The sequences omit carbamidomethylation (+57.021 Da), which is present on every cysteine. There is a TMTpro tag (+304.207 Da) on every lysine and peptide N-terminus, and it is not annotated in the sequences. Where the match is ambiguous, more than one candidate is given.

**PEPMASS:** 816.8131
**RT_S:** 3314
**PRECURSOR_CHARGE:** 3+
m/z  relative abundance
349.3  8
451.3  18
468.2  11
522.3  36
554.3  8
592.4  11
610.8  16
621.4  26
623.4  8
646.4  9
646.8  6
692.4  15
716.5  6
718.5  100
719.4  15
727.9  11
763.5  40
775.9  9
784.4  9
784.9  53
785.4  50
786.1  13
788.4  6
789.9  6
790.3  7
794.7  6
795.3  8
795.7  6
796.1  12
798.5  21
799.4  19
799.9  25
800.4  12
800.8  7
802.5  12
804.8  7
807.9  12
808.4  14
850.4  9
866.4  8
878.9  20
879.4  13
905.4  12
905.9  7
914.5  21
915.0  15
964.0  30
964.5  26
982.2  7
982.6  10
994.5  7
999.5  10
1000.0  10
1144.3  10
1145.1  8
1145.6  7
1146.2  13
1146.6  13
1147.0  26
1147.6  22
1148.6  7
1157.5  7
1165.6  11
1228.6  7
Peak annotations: 451.3: y1+ +K, 522.3: y2+ +A, 621.4: y3+ +V, 692.4: y4+ +A, 850.4: y6+ +GT, 994.5: y8+ +GS, 1157.5: y9+ +M(diox), 1228.6: y10+ +A, 808.4: b2+ +KA, 554.3: b5++ +EIG, 610.8: b6++ +I, 646.4: b7++ +A, 727.9: b8++ +M(diox), 799.9: b10++ +GS, 878.9: b12++ +GT, 914.5: b13++ +A, 964.0: b14++ +V, 999.5: b15++ +A, 905.4: b13-H2O++
Shortlist:
1. KAEIGIAM(diox)GSGTAVAK: 90%
Modified residues: dioxidation on M8 | Chemical formula: C88[13C]21H189N21[15N]6O32S | Observed mass: 2447.417 Da | Order taken from the database: K1-A2, E3-G5, G9-S10, G11-T12

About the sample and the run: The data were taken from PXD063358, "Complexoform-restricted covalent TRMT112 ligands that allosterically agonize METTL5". Biological source: Homo sapiens. Sample conditions: strain: Ramos; material: cells; extract: streptavidin enrichment of probe-labelled proteins (protein-directed ABPP); method: TMT multiplex, MS3, Orbitrap; multiplexed conditions: DMSO or competitors FWG-1A, FWG-1B, FWG-2A, FWG-2B (50 µM, 3 h) followed by alkyne probes FWG-3A, FWG-3B, FWG-4A, FWG-4B (10 µM, 1 h); fraction: 09. The enzyme used for digestion was trypsin. Dissociation method: CID. Fragments were measured at unit resolution, so match them within 0.5 m/z.